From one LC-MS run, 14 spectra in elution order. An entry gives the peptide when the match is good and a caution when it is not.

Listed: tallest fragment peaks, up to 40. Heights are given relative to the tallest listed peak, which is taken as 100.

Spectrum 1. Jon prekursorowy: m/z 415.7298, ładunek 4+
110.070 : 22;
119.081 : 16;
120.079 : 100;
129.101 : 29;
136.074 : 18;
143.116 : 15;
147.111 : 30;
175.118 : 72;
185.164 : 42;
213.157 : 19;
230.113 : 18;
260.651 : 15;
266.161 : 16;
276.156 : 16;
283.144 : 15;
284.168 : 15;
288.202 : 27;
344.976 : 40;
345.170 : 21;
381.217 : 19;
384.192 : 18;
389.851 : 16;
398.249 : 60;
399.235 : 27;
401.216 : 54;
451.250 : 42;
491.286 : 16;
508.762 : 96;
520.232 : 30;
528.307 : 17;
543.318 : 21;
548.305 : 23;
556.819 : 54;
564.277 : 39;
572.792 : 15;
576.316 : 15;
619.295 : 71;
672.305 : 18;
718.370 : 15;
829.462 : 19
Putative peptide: KQSGFGGQTK(me)PVFHK (unlikely, 30%); or none of these (likely, 70%)
Precursor neutral mass: 1658.890 Da
What each peak is:
| m/z | ion |
|---|---|
| 120.079 | b2-H2O²⁺ |
| 508.762 | b10-NH3²⁺ |
| 401.216 | b4 |
| 556.819 | y10²⁺ |
| 147.111 | y1 |
| 548.305 | y10-NH3²⁺ |
| 110.070 | Imm-H |
| 384.192 | b4-NH3 |
| 528.307 | y9²⁺ |
| 491.286 | y8-NH3²⁺ |
| 266.161 | y2-H2O |
| 284.168 | y2 |

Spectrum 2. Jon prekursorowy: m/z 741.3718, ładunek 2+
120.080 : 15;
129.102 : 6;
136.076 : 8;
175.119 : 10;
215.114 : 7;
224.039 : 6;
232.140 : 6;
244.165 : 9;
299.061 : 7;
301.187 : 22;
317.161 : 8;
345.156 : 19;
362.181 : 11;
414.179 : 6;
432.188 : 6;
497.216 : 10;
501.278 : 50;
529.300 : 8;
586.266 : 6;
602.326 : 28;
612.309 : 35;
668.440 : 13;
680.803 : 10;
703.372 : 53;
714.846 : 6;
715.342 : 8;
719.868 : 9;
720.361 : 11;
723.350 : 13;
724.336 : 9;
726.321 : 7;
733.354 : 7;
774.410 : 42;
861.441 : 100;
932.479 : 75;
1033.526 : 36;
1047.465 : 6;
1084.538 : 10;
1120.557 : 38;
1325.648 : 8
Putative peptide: RGFSTASATTPTAGR as its M+1 isotope (probable, 90%)
Modified residues: none; Monoisotopic mass: 1479.7430 Da; Matched intensity: 62%; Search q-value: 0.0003; Precursor neutral mass: 1480.729 Da (M+1 peak); Stretches of unproven order: R1-F3, P11-A13
What each peak is:
| m/z | ion |
|---|---|
| 861.441 | y9 |
| 932.479 | y10 |
| 703.372 | y7 |
| 501.278 | y5 |
| 774.410 | y8 |
| 1120.557 | y12 |
| 1033.526 | y11 |
| 602.326 | y6 |
| 120.080 | Imm-F |
| 175.119 | y1 |
| 215.114 | y2-NH3 |
| 232.140 | y2 |

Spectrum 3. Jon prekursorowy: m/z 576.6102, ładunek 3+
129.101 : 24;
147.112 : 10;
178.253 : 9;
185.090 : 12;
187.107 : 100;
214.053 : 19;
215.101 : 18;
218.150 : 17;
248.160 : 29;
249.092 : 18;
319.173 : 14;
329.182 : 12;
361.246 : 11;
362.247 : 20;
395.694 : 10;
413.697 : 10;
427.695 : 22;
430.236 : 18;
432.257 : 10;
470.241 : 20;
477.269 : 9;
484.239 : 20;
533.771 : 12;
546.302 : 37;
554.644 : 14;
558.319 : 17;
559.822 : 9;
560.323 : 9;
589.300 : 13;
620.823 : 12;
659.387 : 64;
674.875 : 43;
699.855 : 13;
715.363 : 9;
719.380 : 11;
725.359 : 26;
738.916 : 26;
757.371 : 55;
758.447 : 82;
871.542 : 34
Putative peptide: DVDSAYM(ox)N(deam)KVELQAK (possible, 60%); or DVDSAYM(ox)NKVELQ(deam)AK (unlikely, 10%); or none of these (unlikely, 30%)
The fragments leave the site open.
Precursor neutral mass: 1726.809 Da
What each peak is (first sequence):
| m/z | ion |
|---|---|
| 187.107 | a2 |
| 757.371 | y13²⁺ |
| 215.101 | b2 |
| 218.150 | y2 |
| 699.855 | y12²⁺ |
| 620.823 | y10²⁺ |
| 329.182 | y3-NH3 |
| 147.112 | y1 |

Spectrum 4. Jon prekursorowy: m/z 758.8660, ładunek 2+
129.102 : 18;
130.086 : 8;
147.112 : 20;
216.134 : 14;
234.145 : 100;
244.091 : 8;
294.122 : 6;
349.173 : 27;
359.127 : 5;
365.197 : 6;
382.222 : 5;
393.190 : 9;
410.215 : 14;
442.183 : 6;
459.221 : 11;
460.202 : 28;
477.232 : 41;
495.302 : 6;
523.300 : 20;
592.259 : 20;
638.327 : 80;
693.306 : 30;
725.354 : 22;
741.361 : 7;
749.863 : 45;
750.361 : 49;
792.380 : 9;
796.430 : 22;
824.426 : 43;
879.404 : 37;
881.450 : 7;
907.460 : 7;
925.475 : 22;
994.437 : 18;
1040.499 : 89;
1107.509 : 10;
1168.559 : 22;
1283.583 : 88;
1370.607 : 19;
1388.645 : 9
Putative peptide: RD(-h2o)GVLDSVTDQDSK (probable, 85%); or none of these (unlikely, 15%)
Modified residues: dehydration on D2; Monoisotopic mass: 1515.7165 Da; Matched intensity: 96%; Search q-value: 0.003; Precursor neutral mass: 1515.717 Da; Stretches of unproven order: R1-V4
What each peak is:
| m/z | ion |
|---|---|
| 234.145 | y2 |
| 1040.499 | b10 |
| 1283.583 | b12 |
| 638.327 | b6 |
| 750.361 | precursor-NH3²⁺ |
| 749.863 | precursor-H2O²⁺ |
| 824.426 | b8 |
| 477.232 | y4 |
| 879.404 | y8 |
| 693.306 | y6 |
| 460.202 | y4-NH3 |
| 349.173 | y3 |
| 725.354 | b7 |
| 796.430 | a8 |
| 925.475 | b9 |
| 1168.559 | b11 |
| 592.259 | y5 |
| 147.112 | y1 |
| 523.300 | b5 |
| 1370.607 | b13 |
| 994.437 | y9 |
| 129.102 | y1-H2O |
| 216.134 | y2-H2O |
| 410.215 | b4 |
| 459.221 | y4-H2O |
| 1107.509 | y10 |
| 393.190 | b4-NH3 |
| 792.380 | y7 |
| 130.086 | y1-NH3 |
| 244.091 | int DQ |
| 907.460 | b9-H2O |
| 294.122 | b3-NH3 |
| 495.302 | a5 |
| 382.222 | a4 |

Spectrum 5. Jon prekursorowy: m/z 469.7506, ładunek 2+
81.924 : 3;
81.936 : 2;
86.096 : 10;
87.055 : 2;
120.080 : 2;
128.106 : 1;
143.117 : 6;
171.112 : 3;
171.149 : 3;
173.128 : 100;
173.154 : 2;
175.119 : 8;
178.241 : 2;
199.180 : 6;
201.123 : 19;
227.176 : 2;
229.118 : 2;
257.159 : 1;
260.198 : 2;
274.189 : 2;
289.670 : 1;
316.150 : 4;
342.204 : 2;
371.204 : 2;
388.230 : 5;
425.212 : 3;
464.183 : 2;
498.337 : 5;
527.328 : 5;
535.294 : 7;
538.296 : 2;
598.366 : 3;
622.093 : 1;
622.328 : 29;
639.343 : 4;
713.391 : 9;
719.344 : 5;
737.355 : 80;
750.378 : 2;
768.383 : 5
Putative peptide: GLETLYSR (probable, 85%); or none of these (unlikely, 15%)
Modified residues: none; Monoisotopic mass: 937.4869 Da; Matched intensity: 12%; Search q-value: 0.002; Precursor neutral mass: 937.487 Da; Stretches of unproven order: G1-L2, Y6-S7
What each peak is:
| m/z | ion |
|---|---|
| 86.096 | Imm-L/I |
| 175.119 | y1 |
| 143.117 | a2 |
| 768.383 | y6 |
| 639.343 | y5 |
| 425.212 | y3 |
| 171.112 | b2 |
| 538.296 | y4 |
| 750.378 | y6-H2O |

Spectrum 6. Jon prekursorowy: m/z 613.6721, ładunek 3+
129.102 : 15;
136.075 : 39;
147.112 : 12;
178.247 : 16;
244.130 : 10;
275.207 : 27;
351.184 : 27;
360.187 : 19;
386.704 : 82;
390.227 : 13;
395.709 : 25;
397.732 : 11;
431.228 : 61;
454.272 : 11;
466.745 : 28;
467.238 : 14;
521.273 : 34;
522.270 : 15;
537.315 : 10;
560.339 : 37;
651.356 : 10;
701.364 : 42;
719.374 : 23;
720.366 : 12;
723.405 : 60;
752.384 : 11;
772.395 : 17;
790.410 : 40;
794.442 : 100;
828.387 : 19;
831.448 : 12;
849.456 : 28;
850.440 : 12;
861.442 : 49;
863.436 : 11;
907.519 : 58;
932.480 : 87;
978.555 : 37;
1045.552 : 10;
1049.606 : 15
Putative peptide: YAVVITFLAASVYFFK (possible, 45%); or none of these (possible, 55%)
Precursor neutral mass: 1837.994 Da
What each peak is:
| m/z | ion |
|---|---|
| 794.442 | b7 |
| 932.480 | y8 |
| 386.704 | y6-H2O²⁺ |
| 431.228 | y7²⁺ |
| 907.519 | b8 |
| 861.442 | y7 |
| 790.410 | y6 |
| 136.075 | Imm-Y |
| 978.555 | b9 |
| 466.745 | y8²⁺ |
| 395.709 | y6²⁺ |
| 772.395 | y6-H2O |
| 1049.606 | b10 |
| 129.102 | y1-H2O |
| 147.112 | y1 |
| 1045.552 | y9 |

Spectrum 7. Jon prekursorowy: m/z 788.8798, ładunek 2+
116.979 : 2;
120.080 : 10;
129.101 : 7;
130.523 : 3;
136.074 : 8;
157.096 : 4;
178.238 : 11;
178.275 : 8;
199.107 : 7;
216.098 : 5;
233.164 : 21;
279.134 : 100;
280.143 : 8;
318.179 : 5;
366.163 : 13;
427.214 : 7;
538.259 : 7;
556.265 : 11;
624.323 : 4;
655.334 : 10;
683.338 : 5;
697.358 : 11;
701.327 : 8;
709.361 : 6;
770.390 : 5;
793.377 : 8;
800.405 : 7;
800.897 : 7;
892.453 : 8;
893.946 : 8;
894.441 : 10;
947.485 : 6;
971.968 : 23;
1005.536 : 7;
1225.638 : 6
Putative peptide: EKDTNIVFYTSPY (probable, 85%); or none of these (unlikely, 15%)
Modified residues: none; Monoisotopic mass: 1575.7457 Da; Matched intensity: 40%; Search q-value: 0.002; Precursor neutral mass: 1575.745 Da; Stretches of unproven order: E1-V7, Y9-T10, P12-Y13
What each peak is:
| m/z | ion |
|---|---|
| 279.134 | y2 |
| 366.163 | y3 |
| 120.080 | Imm-F |
| 136.074 | Imm-Y |
| 800.405 | b7 |
| 947.485 | b8 |
| 683.338 | b6-H2O |

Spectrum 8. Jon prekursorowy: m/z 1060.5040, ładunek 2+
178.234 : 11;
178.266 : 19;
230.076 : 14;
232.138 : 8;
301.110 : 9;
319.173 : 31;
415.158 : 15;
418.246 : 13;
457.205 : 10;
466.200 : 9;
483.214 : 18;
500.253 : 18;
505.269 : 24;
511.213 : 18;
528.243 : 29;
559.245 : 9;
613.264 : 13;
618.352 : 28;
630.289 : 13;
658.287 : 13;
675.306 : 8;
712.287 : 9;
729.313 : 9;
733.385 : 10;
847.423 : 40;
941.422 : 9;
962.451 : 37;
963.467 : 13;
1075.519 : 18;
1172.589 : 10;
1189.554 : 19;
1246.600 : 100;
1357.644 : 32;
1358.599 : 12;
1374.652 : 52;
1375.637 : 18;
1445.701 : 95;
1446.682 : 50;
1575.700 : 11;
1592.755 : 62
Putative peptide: ANDNLFAQGNIDNDLSVSGR (confident, 99%)
Modified residues: none; Monoisotopic mass: 2118.9930 Da; Matched intensity: 72%; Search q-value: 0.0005; Precursor neutral mass: 2118.993 Da; Stretches of unproven order: A1-D3, G9-N10, G19-R20
What each peak is:
| m/z | ion |
|---|---|
| 1246.600 | y12 |
| 1445.701 | y14 |
| 1592.755 | y15 |
| 1374.652 | y13 |
| 847.423 | y8 |
| 962.451 | y9 |
| 1357.644 | y13-NH3 |
| 319.173 | y3 |
| 528.243 | b5 |
| 618.352 | y6 |
| 505.269 | y5 |
| 511.213 | b5-NH3 |
| 1075.519 | y10 |
| 415.158 | b4 |
| 230.076 | int ND |
| 418.246 | y4 |
| 658.287 | b6-NH3 |
| 733.385 | y7 |
| 457.205 | int NDNL |
| 301.110 | b3 |
| 729.313 | b7-NH3 |
| 675.306 | b6 |
| 232.138 | y2 |

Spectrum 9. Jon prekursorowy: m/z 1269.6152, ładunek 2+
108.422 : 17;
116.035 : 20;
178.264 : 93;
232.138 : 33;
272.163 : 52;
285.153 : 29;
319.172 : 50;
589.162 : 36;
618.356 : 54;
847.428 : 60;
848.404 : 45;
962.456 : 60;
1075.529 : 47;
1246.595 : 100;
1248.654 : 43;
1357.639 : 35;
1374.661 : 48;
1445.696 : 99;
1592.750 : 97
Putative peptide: SALFANDNLFAQGNIDNDLSVSGR (probable, 90%)
Modified residues: none; Monoisotopic mass: 2537.2146 Da; Matched intensity: 75%; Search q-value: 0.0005; Precursor neutral mass: 2537.216 Da; Stretches of unproven order: S1-L3, F4-L9, G13-N14, N17-D18, L19-V21, G23-R24
What each peak is:
| m/z | ion |
|---|---|
| 1246.595 | y12 |
| 1445.696 | y14 |
| 1592.750 | y15 |
| 962.456 | y9 |
| 847.428 | y8 |
| 618.356 | y6 |
| 272.163 | b3 |
| 319.172 | y3 |
| 1374.661 | y13 |
| 1075.529 | y10 |
| 1357.639 | y13-NH3 |
| 232.138 | y2 |
| 285.153 | int GNI |

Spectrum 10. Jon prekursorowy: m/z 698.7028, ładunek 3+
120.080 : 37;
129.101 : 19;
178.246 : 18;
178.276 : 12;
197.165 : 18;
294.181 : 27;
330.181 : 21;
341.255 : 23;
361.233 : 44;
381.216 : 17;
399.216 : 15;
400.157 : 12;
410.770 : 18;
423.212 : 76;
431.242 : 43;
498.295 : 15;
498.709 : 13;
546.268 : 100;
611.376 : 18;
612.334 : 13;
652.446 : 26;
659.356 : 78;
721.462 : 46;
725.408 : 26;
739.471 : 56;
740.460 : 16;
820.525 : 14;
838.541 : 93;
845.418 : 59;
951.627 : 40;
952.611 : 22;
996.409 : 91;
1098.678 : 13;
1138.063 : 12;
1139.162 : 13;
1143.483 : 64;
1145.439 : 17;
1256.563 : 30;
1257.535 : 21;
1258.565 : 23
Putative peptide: KVLPTLSVLFC[+47.9847]GEIDHFK (possible, 40%); or none of these (possible, 60%)
Precursor neutral mass: 2093.087 Da
What each peak is:
| m/z | ion |
|---|---|
| 546.268 | y4 |
| 838.541 | b8 |
| 996.409 | y8 |
| 659.356 | y5 |
| 423.212 | y7²⁺ |
| 1143.483 | y9 |
| 845.418 | y7 |
| 739.471 | b7 |
| 721.462 | b7-H2O |
| 361.233 | b7-H2O²⁺ |
| 431.242 | y3 |
| 951.627 | b9 |
| 120.080 | Imm-F |
| 1256.563 | y10 |
| 294.181 | y2 |
| 652.446 | b6 |
| 341.255 | b3 |
| 330.181 | y5²⁺ |
| 129.101 | y1-H2O |
| 611.376 | int PTLSVL |
| 410.770 | b8-H2O²⁺ |
| 498.295 | int PTLSV |
| 820.525 | b8-H2O |
| 498.709 | y8²⁺ |

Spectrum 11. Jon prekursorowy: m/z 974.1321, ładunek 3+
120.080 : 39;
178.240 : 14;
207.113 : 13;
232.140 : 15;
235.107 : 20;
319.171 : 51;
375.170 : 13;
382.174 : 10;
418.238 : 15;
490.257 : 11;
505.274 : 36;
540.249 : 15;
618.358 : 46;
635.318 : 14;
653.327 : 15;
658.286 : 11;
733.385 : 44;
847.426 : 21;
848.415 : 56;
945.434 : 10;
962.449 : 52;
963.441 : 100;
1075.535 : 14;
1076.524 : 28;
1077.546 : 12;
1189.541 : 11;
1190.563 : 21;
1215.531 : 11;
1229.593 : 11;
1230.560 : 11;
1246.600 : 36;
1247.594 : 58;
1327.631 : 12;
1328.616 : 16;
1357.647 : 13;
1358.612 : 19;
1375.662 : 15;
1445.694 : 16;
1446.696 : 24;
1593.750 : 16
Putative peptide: YAFSALFANDNLFAQGNIDN(deam)DLSVSGR (likely, 80%); or YAFSALFANDNLFAQGN(deam)IDNDLSVSGR (unlikely, 15%)
The fragments leave the site open.
Precursor neutral mass: 2919.374 Da
What each peak is (first sequence):
| m/z | ion |
|---|---|
| 963.441 | y9 |
| 1247.594 | y12 |
| 848.415 | y8 |
| 319.171 | y3 |
| 618.358 | y6 |
| 733.385 | y7 |
| 120.080 | Imm-F |
| 505.274 | y5 |
| 1076.524 | y10 |
| 1446.696 | y14 |
| 1190.563 | y11 |
| 235.107 | b2 |
| 1358.612 | y13-NH3 |
| 1593.750 | y15 |
| 540.249 | b5 |
| 418.238 | y4 |
| 653.327 | b6 |
| 1375.662 | y13 |
| 232.140 | y2 |
| 635.318 | b6-H2O |
| 1357.647 | y13-H2O |
| 207.113 | a2 |
| 1327.631 | b12 |
| 1229.593 | y12-H2O |
| 1230.560 | y12-NH3 |
| 382.174 | b3 |
| 945.434 | y9-H2O |

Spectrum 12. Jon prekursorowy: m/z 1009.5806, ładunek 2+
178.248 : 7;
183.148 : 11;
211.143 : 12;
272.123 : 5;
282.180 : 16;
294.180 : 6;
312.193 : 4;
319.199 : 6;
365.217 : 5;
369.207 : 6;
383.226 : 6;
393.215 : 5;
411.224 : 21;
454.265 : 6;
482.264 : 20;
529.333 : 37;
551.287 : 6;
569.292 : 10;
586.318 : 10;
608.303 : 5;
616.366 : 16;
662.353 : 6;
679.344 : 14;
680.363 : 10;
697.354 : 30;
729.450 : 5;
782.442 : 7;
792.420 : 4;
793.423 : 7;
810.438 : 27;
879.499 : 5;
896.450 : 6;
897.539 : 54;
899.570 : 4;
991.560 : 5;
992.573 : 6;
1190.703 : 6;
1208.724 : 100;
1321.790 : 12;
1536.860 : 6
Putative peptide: PLAEASQIPTIPALSPLTAK (confident, 99%)
Modified residues: none; Monoisotopic mass: 2017.1459 Da; Matched intensity: 85%; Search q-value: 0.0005; Precursor neutral mass: 2017.147 Da; Stretches of unproven order: P1-L2, P9-I11, P12-A13, P16-L17, T18-K20
What each peak is:
| m/z | ion |
|---|---|
| 1208.724 | y12 |
| 897.539 | y9 |
| 529.333 | y5 |
| 697.354 | b7 |
| 810.438 | b8 |
| 411.224 | b4 |
| 482.264 | b5 |
| 616.366 | y6 |
| 282.180 | b3 |
| 679.344 | b7-H2O |
| 211.143 | b2 |
| 1321.790 | y13 |
| 183.148 | a2 |
| 569.292 | b6 |
| 793.423 | b8-NH3 |
| 782.442 | a8 |
| 454.265 | a5 |
| 1190.703 | y12-H2O |
| 319.199 | y3 |
| 383.226 | a4 |
| 294.180 | int IPT-H2O |
| 551.287 | b6-H2O |
| 272.123 | int AEA |
| 729.450 | y7 |
| 393.215 | b4-H2O |
| 312.193 | int IPT |
| 792.420 | b8-H2O |

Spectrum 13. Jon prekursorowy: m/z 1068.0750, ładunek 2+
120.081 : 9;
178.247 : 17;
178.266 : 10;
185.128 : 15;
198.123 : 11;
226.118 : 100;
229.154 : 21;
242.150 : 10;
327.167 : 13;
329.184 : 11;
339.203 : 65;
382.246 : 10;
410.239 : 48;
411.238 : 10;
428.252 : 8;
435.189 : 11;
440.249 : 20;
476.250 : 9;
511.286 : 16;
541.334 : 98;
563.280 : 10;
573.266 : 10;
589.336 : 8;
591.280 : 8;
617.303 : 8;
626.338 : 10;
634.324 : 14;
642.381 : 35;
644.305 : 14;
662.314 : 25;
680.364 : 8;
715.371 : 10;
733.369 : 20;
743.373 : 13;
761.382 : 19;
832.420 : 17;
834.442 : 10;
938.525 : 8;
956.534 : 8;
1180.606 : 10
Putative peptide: GEFTGVAVASFLQSVTPQLAL (probable, 90%)
Modified residues: none; Monoisotopic mass: 2134.1310 Da; Matched intensity: 64%; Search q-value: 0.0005; Precursor neutral mass: 2134.135 Da; Stretches of unproven order: G1-T4, G5-V6, S10-L12, Q13-V15, P17-L21
What each peak is:
| m/z | ion |
|---|---|
| 541.334 | y5 |
| 339.203 | int PQL |
| 410.239 | int PQLA |
| 642.381 | y6 |
| 662.314 | b7 |
| 440.249 | int TPQL |
| 761.382 | b8 |
| 832.420 | b9 |
| 185.128 | y2-H2O |
| 644.305 | b7-H2O |
| 634.324 | a7 |
| 327.167 | int TPQ |
| 743.373 | b8-H2O |
| 329.184 | int LQS |
| 435.189 | b4 |
| 573.266 | b6-H2O |
| 242.150 | int AVA |
| 563.280 | a6 |
| 120.081 | Imm-F |
| 476.250 | int SFLQ |
| 938.525 | y9-H2O |
| 591.280 | b6 |
| 956.534 | y9 |
| 428.252 | int LQSV |

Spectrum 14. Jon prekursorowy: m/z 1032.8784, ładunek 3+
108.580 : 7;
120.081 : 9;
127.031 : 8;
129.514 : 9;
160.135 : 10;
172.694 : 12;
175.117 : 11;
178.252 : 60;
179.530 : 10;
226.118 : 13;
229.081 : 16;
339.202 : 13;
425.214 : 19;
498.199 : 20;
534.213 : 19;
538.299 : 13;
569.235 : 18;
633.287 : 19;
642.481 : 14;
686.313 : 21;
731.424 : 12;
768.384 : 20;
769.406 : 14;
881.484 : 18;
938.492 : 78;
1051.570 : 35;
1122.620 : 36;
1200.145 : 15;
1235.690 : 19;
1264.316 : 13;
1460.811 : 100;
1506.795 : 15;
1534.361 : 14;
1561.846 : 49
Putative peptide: (ac)-GEFTGVAVASFLQSVTPQLALGLETLYSR (possible, 55%); or none of these (possible, 45%)
Precursor neutral mass: 3095.613 Da
What each peak is:
| m/z | ion |
|---|---|
| 1460.811 | y13 |
| 938.492 | y8 |
| 1561.846 | y14 |
| 1122.620 | y10 |
| 1051.570 | y9 |
| 686.313 | b7-H2O |
| 768.384 | y6 |
| 633.287 | b6 |
| 534.213 | b5 |
| 425.214 | y3 |
| 1235.690 | y11 |
| 881.484 | y7 |
| 229.081 | b2 |
| 538.299 | y4 |
| 226.118 | int PQ |
| 339.202 | int PQL |
| 175.117 | y1 |
| 120.081 | Imm-F |

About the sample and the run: Digestion was done with trypsin. Fragmented using HCD.